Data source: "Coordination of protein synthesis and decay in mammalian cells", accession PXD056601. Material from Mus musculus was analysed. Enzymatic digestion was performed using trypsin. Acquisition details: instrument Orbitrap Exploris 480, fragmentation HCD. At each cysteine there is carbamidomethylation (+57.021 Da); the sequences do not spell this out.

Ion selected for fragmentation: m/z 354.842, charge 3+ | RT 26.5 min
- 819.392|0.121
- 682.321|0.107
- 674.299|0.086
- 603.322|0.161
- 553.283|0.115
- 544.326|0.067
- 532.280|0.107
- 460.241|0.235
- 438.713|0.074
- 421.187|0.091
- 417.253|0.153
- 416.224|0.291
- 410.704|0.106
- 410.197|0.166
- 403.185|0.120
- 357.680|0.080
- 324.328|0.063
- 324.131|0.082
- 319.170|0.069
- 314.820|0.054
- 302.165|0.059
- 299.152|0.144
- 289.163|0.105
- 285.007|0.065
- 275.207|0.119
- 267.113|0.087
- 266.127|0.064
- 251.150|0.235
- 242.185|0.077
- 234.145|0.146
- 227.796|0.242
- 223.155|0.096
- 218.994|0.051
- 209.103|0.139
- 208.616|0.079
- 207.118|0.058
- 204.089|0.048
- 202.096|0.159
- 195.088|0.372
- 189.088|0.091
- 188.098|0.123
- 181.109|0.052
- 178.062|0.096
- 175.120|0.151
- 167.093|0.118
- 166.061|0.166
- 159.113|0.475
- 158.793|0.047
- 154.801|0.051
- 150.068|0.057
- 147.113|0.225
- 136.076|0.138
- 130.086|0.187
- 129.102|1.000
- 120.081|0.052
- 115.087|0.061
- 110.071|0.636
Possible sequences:
1) SVGHEHPGSR (99%)
Modified residues: none
Molecular formula: C43H67N17O15
Calculated monoisotopic mass: 1061.5003 Da
Matched intensity: 28%
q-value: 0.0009
Taxon: Mus musculus
Measured neutral mass: 1061.504 Da
Order not shown by the fragments: S1-V2, G8-S9
Peak annotations: 175.120: y(1); 319.170: y(3); 416.224: y(4); 208.616: y(4) 2+; 553.283: y(5); 682.321: y(6); 819.392: y(7); 410.197: y(7) 2+; 438.713: y(8) 2+; 159.113: a(2); 324.131: internal GHE; 110.071: imm H